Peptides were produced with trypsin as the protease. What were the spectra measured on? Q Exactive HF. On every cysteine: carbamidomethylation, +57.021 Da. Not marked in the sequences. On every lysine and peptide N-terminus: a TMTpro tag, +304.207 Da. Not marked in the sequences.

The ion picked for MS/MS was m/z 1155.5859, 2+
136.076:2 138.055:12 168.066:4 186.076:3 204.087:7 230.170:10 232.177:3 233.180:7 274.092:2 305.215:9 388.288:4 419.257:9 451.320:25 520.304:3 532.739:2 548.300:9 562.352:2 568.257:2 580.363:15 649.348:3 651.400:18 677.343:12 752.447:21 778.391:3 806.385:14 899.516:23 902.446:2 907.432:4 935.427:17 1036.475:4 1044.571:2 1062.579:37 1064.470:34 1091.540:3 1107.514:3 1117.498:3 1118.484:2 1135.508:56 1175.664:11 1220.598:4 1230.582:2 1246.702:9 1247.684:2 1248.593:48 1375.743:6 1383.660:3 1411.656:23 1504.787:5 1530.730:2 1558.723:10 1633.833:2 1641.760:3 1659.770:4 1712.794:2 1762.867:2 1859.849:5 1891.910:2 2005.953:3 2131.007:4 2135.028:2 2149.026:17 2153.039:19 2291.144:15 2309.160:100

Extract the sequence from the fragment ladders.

Given a precursor m/z of 1155.5859 and a charge of 2+, the neutral mass equals 2309.157 Da.

We read the y series from the C-terminus, starting from water plus a proton (19.018):
y1 451.320: +432.302 = K(+304.21)
y2 580.363: +129.043 = E
y3 651.400: +71.037 = A
y4 752.447: +101.047 = T
y5 899.516: +147.069 = F
y6 1062.579: +163.063 = Y
y7 1175.664: +113.085 = L/I
y8 1246.702: +71.038 = A
y9 1375.743: +129.041 = E
y10 1504.787: +129.044 = E
y11 1633.833: +129.046 = E
y12 1762.867: +129.034 = E
y13 1891.910: +129.043 = E
Delta (MH+ - last y): 418.25 = N with the terminal +304.21

b series, read from the N-terminus, starting from a proton (1.007):
b1 419.257: +418.250 = N with the terminal +304.21
b2 548.300: +129.043 = E
b3 677.343: +129.043 = E
b4 806.385: +129.042 = E
b5 935.427: +129.042 = E
b6 1064.470: +129.043 = E
b7 1135.508: +71.038 = A
b8 1248.593: +113.085 = L/I
b9 1411.656: +163.063 = Y
b10 1558.723: +147.067 = F
b11 1659.770: +101.047 = T
b13 1859.849: +200.079 = perhaps A + E (order unknown)
Gap between the last b ion and the whole peptide (MH+, less water): 432.30 = K(+304.21)

For the matched peptide, NEEEEEAIYFTAEK, the calculated mass is 2309.156 Da. Telling L from I takes more than these masses.

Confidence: 99%
Ions assigned: 451.320 (y1 +K), 580.363 (y2 +E), 651.400 (y3 +A), 752.447 (y4 +T), 899.516 (y5 +F), 1062.579 (y6 +Y), 1175.664 (y7 +I), 1246.702 (y8 +A), 1375.743 (y9 +E), 1504.787 (y10 +E), 1633.833 (y11 +E), 1762.867 (y12 +E), 1891.910 (y13 +E), 419.257 (b1 +N), 548.300 (b2 +E), 677.343 (b3 +E), 806.385 (b4 +E), 935.427 (b5 +E), 1064.470 (b6 +E), 1135.508 (b7 +A), 1248.593 (b8 +I), 1411.656 (b9 +Y), 1558.723 (b10 +F), 1659.770 (b11 +T), 1859.849 (b13 +AE), 562.352 (y2-H2O), 1044.571 (y6-H2O), 1117.498 (b7-H2O), 1118.484 (b7-NH3), 1230.582 (b8-H2O), 1641.760 (b11-H2O), 1712.794 (b12-H2O), 520.304 (a2), 649.348 (a3), 778.391 (a4), 907.432 (a5), 1036.475 (a6), 1107.514 (a7), 1220.598 (a8), 1383.660 (a9), 1530.730 (a10), 136.076 (immonium Y), 305.215 (intact tag)